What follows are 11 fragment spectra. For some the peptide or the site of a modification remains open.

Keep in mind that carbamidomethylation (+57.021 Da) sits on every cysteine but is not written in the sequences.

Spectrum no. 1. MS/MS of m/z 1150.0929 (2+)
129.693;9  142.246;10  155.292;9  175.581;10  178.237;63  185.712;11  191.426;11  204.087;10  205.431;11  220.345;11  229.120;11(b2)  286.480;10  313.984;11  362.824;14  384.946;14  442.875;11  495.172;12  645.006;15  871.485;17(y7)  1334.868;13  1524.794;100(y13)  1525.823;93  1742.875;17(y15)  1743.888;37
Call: DLSQISMPVTINEPLNMLQR (0.60) or anything else (0.40)

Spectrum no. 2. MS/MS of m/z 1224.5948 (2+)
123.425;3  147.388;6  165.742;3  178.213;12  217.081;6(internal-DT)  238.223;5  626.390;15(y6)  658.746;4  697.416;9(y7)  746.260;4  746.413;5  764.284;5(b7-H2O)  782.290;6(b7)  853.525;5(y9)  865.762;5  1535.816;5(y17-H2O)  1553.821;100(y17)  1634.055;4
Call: DSSFDTEIPSGSEATAGVAPVSPVK (0.60) or anything else (0.40)

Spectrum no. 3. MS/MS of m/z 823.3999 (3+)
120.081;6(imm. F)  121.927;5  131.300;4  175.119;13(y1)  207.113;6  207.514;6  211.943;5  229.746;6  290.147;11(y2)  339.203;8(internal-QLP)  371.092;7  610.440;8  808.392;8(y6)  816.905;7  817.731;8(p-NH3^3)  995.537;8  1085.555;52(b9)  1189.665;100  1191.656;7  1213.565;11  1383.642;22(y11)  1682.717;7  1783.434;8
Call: RQLPFRGDDGIFEEEFIEDR (0.60) or anything else (0.40)

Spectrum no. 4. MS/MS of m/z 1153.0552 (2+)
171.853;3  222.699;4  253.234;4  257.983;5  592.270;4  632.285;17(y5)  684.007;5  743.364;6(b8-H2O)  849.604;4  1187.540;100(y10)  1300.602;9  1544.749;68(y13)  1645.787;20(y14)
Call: IGTTGTETPFLPESELPECAR (0.90)
Mods: only the fixed ones
Error: +0.6 ppm
Explained intensity: 84%
Cleavages seen: 4 of 20

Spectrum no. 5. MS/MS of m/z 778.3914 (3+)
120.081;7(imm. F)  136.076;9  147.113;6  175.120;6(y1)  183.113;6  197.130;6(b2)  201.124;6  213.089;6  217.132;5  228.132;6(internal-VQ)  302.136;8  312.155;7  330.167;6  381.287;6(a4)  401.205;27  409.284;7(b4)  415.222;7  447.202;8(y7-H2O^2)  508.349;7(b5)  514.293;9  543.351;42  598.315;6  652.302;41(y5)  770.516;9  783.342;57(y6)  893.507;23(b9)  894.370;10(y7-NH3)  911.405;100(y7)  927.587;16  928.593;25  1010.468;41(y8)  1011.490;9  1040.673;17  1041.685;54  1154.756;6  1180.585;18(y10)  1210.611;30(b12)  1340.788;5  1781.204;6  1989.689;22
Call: VPVLVGVDNMEGLVQMSNFER (0.99)
Mods: none
Error: -1.4 ppm
Explained intensity: 54%
Cleavages seen: 11 of 20

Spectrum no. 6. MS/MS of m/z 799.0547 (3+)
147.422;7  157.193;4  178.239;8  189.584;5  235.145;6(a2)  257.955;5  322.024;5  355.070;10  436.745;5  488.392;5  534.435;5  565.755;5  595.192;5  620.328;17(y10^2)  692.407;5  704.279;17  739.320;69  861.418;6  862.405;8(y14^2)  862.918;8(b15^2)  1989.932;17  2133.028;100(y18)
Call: VYPPQSPEEEPRPAFVCHQK (0.60) or anything else (0.40)

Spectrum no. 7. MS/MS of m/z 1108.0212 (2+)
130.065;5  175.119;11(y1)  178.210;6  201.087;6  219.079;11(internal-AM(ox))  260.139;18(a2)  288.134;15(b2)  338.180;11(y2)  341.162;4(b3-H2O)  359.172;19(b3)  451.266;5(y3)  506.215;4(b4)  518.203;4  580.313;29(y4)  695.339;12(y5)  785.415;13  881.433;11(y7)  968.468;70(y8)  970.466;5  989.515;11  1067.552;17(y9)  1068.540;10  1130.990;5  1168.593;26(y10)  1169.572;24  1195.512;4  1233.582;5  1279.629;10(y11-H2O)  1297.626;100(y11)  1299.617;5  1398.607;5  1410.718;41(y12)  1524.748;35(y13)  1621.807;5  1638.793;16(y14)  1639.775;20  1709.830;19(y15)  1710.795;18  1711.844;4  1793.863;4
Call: TWAM(ox)ANNIETVSSVDEIYR (0.99)
Mods: oxidation on M4
Error: +0.7 ppm
Explained intensity: 76%
Cleavages seen: 16 of 18

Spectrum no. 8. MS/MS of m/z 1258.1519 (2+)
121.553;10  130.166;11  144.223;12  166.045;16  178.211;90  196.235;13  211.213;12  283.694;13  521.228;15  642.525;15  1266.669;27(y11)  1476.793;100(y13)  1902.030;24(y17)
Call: VSNSPEPSLQPIIEYLSDSALQK (0.60) or anything else (0.40)

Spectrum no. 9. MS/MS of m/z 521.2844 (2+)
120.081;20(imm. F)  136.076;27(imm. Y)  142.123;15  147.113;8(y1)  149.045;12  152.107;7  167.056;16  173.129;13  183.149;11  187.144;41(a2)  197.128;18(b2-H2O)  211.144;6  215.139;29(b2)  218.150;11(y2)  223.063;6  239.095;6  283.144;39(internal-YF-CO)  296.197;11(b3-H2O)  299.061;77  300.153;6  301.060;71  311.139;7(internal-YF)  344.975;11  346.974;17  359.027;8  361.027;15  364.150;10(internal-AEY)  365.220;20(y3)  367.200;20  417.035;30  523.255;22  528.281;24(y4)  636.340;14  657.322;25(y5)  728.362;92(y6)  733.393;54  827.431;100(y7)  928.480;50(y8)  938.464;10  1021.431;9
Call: LTVAEYFAK (0.99)
Mods: none
Error: -0.0 ppm
Explained intensity: 54%
Cleavages seen: 8 of 8

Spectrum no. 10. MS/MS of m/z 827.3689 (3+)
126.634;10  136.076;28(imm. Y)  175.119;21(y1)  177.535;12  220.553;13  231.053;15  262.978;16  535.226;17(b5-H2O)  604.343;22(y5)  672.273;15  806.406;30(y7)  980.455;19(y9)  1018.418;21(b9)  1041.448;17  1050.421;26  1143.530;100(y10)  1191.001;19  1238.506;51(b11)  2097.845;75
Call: HDNSVYTSNYGVYSSSDITSQR (0.90)
Mods: none
Error: -1.6 ppm
Explained intensity: 59%
Cleavages seen: 7 of 21

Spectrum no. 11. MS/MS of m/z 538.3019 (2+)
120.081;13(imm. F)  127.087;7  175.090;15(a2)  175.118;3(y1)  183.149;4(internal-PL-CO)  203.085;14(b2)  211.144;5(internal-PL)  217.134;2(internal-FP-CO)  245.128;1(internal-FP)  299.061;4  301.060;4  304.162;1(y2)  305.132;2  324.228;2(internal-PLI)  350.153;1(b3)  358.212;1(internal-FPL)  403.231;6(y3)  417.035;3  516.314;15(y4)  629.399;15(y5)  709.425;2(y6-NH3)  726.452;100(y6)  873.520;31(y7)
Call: AMFPLIVER (0.99)
Mods: none
Error: -0.3 ppm
Explained intensity: 92%
Cleavages seen: 7 of 8

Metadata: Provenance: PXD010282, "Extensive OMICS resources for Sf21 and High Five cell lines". Species listed for the study: Spodoptera frugiperda and Trichoplusia ni. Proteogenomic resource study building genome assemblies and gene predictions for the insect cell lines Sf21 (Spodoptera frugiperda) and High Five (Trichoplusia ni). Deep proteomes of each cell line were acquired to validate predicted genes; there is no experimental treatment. Enzyme used for proteolysis: trypsin. Fragment m/z values are singly charged equivalents where a charge could be assigned, and as recorded otherwise.